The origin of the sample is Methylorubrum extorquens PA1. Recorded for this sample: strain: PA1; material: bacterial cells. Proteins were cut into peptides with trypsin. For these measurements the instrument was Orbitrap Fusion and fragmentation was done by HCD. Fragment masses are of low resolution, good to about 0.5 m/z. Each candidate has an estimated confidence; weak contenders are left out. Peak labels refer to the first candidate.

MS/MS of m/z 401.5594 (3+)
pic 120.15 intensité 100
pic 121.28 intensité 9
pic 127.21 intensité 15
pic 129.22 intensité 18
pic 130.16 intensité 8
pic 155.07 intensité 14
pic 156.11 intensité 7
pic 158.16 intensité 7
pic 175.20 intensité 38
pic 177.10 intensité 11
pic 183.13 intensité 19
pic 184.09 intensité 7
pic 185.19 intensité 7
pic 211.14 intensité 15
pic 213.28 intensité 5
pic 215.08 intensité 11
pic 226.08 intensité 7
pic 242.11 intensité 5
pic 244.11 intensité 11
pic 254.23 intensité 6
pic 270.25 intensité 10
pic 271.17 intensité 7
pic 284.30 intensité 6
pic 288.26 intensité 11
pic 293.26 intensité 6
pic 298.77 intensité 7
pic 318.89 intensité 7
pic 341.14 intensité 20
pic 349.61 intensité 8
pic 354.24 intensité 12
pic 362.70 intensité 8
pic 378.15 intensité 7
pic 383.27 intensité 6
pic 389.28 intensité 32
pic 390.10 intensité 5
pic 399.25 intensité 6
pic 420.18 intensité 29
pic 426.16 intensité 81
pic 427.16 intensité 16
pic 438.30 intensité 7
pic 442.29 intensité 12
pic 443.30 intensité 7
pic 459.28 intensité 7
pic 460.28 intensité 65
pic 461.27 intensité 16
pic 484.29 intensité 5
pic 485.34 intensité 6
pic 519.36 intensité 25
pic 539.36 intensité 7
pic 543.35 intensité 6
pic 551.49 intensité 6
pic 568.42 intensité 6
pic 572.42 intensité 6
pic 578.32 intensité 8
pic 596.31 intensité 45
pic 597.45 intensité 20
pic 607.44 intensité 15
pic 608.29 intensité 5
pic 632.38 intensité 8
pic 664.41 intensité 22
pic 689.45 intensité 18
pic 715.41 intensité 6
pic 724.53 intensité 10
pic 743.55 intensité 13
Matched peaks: {"y1": 175.20, "y2": 288.26, "y3": 389.28, "y4": 460.28, "y5": 607.44, "y6": 664.41, "b2": 254.23, "b4": 426.16, "b5": 539.36, "b6": 596.31, "b6^2": 298.77, "b7": 743.55, "y1-17": 158.16, "y4-18": 442.29, "b3-18": 293.26, "b6-18": 578.32, "a1": 129.22, "b5^2 or y2-18": 270.25, "imm(F)": 120.15, "y3 13C": 390.10, "b4 13C": 427.16, "y4 13C": 461.27, "b6 13C": 597.45, "y5 13C": 608.29}
Candidates, best first:
- RPGDIGFATLR | very strong
PTMs: none
Chemical formula: C53H87N17O15
Monoisotopic mass: 1201.6568 Da
Error: -0.3 ppm
Backbone bonds with an ion: 8 of 10
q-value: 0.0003
Observed mass: 1201.656 Da